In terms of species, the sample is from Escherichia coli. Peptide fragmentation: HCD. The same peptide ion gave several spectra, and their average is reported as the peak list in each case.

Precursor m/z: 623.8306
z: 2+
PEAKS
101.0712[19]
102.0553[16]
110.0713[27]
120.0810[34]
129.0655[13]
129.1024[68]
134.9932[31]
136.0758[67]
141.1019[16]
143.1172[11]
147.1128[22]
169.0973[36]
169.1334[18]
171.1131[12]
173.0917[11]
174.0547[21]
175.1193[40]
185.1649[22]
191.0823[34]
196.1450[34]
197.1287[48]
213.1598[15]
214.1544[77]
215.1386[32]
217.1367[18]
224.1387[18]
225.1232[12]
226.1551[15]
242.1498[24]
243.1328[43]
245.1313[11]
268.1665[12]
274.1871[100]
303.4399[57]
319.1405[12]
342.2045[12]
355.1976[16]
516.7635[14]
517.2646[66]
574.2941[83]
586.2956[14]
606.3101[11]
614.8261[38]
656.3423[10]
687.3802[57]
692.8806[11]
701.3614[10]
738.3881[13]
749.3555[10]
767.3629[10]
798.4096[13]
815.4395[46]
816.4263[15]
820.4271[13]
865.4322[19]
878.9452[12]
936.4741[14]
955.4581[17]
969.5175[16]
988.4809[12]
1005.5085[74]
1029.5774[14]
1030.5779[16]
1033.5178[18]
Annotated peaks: y1+ 175.1193, y2+ 274.1871, y5+ 574.2941, y6+ 687.3802, y7+ 815.4395, y8+ 1005.5085, b2+ 242.1498, y7-NH3+ 798.4096, y8-NH3+ 988.4809, b2-H2O+ 224.1387, b2-NH3+ 225.1232, b5-NH3+ 656.3423, b8-H2O+ 955.4581, a1+ 101.0712, a2+ 214.1544, prec-H2O++ 614.8261
Proposed peptide: QIW[Trp->Kynurenin]QIANDVR
Probability: 99%
Bond coverage: 6 of 9